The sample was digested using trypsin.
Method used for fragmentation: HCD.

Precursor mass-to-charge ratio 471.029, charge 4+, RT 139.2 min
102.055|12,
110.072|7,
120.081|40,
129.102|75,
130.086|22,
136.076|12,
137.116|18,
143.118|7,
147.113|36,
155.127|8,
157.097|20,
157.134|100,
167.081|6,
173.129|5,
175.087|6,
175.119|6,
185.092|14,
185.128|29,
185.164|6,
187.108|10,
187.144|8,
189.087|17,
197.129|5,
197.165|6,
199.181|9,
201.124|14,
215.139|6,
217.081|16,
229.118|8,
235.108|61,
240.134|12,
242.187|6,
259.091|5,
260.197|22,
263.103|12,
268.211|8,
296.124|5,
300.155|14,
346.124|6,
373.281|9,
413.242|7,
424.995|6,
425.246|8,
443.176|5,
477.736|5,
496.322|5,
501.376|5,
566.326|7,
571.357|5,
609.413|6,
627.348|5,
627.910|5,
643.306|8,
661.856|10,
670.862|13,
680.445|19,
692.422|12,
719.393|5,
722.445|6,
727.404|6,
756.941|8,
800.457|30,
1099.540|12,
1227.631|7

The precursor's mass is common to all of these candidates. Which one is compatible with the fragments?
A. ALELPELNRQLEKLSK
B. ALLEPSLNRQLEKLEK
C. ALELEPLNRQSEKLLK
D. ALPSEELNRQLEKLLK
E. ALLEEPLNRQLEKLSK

Option D, ALPSEELNRQLEKLLK.

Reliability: confident
Peak labels: immonium E at 102.055, y1-H2O at 129.102, y1-NH3 at 130.086, y1 at 147.113, a2 at 157.134, b2 at 185.128, y3++ at 187.144, y2-H2O at 242.187, y2 at 260.197, internal-SEE at 346.124, y3 at 373.281, y14++++ at 424.995, y14++++ isotope at 425.246, internal-PSEE at 443.176, y4 at 501.376, y14+++ at 566.326, y9++ at 571.357, y11++ at 692.422, y12++ at 756.941, y13++ at 800.457